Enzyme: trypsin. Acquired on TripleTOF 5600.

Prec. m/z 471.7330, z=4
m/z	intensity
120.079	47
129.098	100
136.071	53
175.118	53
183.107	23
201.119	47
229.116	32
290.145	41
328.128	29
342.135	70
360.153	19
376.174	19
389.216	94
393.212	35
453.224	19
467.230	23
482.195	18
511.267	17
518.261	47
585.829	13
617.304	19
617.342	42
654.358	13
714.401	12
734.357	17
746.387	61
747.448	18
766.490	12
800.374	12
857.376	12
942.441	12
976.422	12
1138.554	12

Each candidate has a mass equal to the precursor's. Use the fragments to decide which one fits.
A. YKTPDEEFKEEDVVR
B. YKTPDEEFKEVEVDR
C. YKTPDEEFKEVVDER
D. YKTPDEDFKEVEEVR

B, YKTPDEEFKEVEVDR. Ion matches (b and y): 4 for A, 7 for B, 5 for C and 2 for D.

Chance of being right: 99%
Peaks accounted for: immonium F at 120.079 | y1 at 175.118 | y2 at 290.145 | y3 at 389.216 | b3 at 393.212 | parent-H2O(4+) at 467.230 | y8(2+) at 511.267 | y4 at 518.261 | b9 at 1138.554